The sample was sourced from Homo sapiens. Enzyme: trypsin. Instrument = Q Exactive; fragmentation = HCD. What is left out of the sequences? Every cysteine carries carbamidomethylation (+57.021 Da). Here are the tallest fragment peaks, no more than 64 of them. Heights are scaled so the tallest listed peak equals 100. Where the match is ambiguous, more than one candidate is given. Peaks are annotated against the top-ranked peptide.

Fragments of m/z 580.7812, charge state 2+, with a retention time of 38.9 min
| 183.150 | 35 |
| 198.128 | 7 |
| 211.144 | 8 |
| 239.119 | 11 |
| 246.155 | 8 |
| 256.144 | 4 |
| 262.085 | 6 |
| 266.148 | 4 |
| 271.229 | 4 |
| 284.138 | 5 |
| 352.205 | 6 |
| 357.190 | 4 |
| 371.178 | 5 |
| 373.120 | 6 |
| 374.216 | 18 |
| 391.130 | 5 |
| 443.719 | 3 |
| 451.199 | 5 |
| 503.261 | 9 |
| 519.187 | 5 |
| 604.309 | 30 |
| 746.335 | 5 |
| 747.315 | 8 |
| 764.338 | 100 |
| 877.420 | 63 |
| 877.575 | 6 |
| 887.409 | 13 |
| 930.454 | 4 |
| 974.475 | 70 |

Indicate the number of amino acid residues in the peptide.
Its length is 9 residues.

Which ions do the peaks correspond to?
y2 +AR = 246.155, y3 +Q = 374.216, y4 +E = 503.261, y5 +T = 604.309, y6 +C = 764.338, y7 +I = 877.420, y8 +P = 974.475, b2 +WP = 284.138, y3-NH3 = 357.190, y6-H2O = 746.335, y6-NH3 = 747.315, a2 = 256.144, internal PI-CO = 183.150, internal PI = 211.144, internal CT = 262.085, internal PIC = 371.178, internal CTE-H2O = 373.120, internal CTE = 391.130, internal CTEQ = 519.187

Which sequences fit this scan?
WPICTEQAR
Confidence: 99%

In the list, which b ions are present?
b2.

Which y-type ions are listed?
y2, y3, y4, y5, y6, y7 and y8.